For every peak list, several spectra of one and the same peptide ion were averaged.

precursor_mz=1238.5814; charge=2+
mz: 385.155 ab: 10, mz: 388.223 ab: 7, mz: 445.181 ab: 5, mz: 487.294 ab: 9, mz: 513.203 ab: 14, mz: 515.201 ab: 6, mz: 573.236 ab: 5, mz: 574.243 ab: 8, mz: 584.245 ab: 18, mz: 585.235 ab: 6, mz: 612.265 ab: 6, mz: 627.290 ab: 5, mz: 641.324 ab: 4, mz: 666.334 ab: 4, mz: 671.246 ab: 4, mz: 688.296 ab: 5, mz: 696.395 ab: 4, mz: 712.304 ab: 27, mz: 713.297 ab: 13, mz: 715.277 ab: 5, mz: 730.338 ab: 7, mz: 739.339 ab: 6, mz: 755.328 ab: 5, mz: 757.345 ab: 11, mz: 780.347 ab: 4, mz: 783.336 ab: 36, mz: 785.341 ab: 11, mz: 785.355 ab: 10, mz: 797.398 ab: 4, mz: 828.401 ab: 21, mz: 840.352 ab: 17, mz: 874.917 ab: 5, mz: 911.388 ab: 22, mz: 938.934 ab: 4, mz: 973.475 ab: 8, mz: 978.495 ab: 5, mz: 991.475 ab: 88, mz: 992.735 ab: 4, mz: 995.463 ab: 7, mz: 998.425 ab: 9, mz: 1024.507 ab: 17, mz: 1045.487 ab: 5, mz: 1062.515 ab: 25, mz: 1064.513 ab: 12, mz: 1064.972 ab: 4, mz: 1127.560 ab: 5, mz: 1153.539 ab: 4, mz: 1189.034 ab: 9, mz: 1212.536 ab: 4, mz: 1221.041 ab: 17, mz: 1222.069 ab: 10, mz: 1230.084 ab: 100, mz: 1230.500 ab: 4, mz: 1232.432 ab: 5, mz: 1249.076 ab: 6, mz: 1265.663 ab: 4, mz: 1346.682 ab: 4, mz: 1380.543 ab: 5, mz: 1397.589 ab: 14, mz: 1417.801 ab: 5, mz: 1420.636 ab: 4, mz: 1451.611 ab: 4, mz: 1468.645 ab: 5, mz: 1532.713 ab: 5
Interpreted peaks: 666.334 (y6), 991.475 (y9 +PLD), 1062.515 (y10 +A), 1346.682 (y13 +GNL), 973.475 (y9-H2O), 1045.487 (y10-NH3), 385.155 (b3-NH3), 513.203 (b4-NH3), 584.245 (b5-NH3), 712.304 (b6-NH3), 783.336 (b7-NH3), 840.352 (b8-NH3), 911.388 (b9-NH3), 998.425 (b10-NH3), 1397.589 (b14-NH3), 1468.645 (b15-NH3), 1230.084 (precursor-NH3 2+), 713.297 (b6-NH3 iso1)
Possible identities: {"QIC(cam)QAQAGASDGNLAPLDAM(ox)SSVR": "60%"}

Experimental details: The sample derives from Zea mays. Fragmentation mode: CID.